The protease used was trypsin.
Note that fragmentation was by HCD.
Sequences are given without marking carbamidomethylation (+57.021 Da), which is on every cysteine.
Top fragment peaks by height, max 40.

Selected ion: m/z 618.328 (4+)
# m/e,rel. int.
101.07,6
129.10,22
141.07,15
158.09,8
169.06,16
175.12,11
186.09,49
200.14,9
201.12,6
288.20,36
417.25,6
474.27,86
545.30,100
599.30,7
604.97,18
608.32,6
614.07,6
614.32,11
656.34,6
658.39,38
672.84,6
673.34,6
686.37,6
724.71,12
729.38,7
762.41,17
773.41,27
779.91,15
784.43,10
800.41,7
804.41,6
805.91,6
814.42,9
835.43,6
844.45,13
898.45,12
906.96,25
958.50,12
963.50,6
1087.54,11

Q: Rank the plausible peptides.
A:
1) ANLDKNKQTLEKENADLAGELR - 99%

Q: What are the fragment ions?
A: 101.07 -> immonium Q, 158.09 -> a2+, 169.06 -> b2-NH3+, 175.12 -> y1+, 186.09 -> b2+, 288.20 -> y2+, 417.25 -> y3+, 474.27 -> y4+, 545.30 -> y5+, 604.97 -> b16+++, 608.32 -> y11++, 614.07 -> parent-NH3++++, 614.32 -> parent-NH3++++ 13C, 656.34 -> b6+, 658.39 -> y6+, 672.84 -> y12++, 673.34 -> y12++ 13C, 686.37 -> y18+++, 724.71 -> y19+++, 729.38 -> y13++, 762.41 -> y20+++, 773.41 -> y7+, 779.91 -> y14++, 784.43 -> b7+, 835.43 -> y15-NH3++, 844.45 -> y8+, 898.45 -> b16-NH3++, 906.96 -> b16++, 958.50 -> y9+, 963.50 -> b17++, 1087.54 -> y10+

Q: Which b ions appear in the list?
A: b2, b6, b7, b16 and b17.

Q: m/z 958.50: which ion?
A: The signal at m/z 958.50 corresponds to y9+, namely the last 9 residues (NADLAGELR), charge 1+.